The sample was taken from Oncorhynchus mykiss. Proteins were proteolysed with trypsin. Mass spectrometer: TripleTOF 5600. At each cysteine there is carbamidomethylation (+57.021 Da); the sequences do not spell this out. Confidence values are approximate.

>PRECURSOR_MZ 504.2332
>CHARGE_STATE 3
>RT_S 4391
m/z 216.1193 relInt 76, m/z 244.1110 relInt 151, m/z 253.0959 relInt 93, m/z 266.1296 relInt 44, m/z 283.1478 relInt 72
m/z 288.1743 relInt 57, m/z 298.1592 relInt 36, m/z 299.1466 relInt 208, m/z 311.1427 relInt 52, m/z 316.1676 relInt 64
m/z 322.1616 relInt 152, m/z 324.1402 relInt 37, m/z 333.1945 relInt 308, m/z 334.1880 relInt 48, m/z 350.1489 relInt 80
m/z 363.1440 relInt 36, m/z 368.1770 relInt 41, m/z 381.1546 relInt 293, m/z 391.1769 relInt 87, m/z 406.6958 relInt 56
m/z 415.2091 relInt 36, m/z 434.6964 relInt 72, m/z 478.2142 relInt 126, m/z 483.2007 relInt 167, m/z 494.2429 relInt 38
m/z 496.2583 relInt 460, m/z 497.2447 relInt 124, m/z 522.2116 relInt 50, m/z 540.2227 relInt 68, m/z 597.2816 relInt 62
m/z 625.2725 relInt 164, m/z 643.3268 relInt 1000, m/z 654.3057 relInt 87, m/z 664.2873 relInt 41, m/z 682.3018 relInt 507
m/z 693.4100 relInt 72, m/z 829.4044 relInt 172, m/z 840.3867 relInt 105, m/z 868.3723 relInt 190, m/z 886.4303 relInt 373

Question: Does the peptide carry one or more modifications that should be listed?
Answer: No.

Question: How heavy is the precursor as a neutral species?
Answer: Subtract 1.00728 from the m/z and multiply the result by 3: 1509.678 Da.

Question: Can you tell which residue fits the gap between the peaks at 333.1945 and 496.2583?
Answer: A gap of 163.0638 fits tyrosine (Y), residue mass 163.0633.

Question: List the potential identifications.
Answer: GAHDPFGWFYWK
Match probability: 0.99

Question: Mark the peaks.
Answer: 643.3268 (y4), 682.3018 (b7), 496.2583 (y3), 886.4303 (y6), 333.1945 (y2), 381.1546 (b4), 868.3723 (b8), 829.4044 (y5), 625.2725 (b6), 322.1616 (y4++), 244.1110 (int. GW), 478.2142 (b5), 840.3867 (a8), 253.0959 (int. HD), 654.3057 (a7), 391.1769 (int. FGW), 350.1489 (int. HDP), 283.1478 (int. FY-CO), 434.6964 (b8++), 316.1676 (y2-NH3), 597.2816 (a6), 406.6958 (y5-NH3++), 311.1427 (int. FY), 266.1296 (b3), 664.2873 (b7-H2O), 363.1440 (b4-H2O), 415.2091 (y5++)

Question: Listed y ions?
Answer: y2, y3, y4, y5 and y6.